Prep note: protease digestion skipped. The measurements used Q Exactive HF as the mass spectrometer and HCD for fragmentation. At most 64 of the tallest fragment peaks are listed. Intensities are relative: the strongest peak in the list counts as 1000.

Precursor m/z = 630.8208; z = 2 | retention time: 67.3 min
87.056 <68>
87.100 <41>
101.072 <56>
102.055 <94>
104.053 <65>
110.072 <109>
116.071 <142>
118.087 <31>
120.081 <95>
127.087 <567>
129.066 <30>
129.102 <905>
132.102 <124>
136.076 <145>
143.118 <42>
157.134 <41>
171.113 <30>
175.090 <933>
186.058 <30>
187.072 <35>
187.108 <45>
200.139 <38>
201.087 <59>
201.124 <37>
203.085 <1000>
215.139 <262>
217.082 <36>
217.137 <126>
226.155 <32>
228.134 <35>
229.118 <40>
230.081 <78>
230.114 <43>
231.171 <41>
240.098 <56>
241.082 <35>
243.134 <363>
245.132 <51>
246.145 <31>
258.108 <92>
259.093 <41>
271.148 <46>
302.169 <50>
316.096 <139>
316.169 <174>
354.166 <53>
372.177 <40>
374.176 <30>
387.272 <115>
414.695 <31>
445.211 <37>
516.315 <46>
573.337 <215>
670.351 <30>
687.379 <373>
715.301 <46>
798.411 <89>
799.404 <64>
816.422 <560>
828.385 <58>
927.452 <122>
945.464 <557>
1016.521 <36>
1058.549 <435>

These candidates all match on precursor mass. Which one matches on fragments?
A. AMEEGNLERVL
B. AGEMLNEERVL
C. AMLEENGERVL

The answer is C, AMLEENGERVL.

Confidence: secure
Peaks accounted for:
87.056: immonium N
102.055: immonium E
104.053: immonium M
132.102: y(1)
175.090: a(2)
187.072: int GE
203.085: b(2)
215.139: int LE-CO
217.137: int ML-CO
231.171: y(2)
241.082: int EE-H2O
243.134: int LE
245.132: int ML
259.093: int EE
316.169: b(3)
354.166: int LEE-H2O
372.177: int LEE
374.176: int MLE
387.272: y(3)
445.211: b(4)
516.315: y(4)
573.337: y(5)
670.351: y(6)-NH3
687.379: y(6)
798.411: y(7)-H2O
816.422: y(7)
927.452: y(8)-H2O
945.464: y(8)
1058.549: y(9)